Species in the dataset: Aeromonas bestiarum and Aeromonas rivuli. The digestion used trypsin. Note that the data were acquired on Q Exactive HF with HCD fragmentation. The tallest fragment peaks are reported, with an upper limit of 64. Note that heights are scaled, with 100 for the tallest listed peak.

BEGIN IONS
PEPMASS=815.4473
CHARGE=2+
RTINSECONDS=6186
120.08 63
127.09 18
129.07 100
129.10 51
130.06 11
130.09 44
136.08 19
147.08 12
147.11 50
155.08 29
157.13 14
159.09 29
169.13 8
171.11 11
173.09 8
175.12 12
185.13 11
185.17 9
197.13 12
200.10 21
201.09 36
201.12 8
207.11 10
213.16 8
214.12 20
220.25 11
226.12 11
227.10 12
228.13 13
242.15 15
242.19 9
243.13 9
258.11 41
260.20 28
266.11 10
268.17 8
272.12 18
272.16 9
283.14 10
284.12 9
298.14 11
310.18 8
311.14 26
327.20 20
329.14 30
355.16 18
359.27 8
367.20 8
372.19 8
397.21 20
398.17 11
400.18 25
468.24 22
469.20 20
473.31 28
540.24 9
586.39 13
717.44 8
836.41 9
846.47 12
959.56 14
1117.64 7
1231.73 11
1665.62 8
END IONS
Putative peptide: GAEAALSALEMINVLK (prob. 99%)
Modified residues: none | Molecular formula: C71H124N18O23S | Calculated mass: 1628.8807 Da
What each peak is: 147.11 [y1], 260.20 [y2], 359.27 [y3], 473.31 [y4], 586.39 [y5], 717.44 [y6], 846.47 [y7], 959.56 [y8], 1117.64 [y10], 129.07 [b2], 258.11 [b3], 329.14 [b4], 400.18 [b5], 129.10 [y1-H2O], 130.09 [y1-NH3], 242.19 [y2-H2O], 311.14 [b4-H2O], 372.19 [a5], 272.12 [AEA internal], 272.16 [ALS internal], 327.20 [INV internal]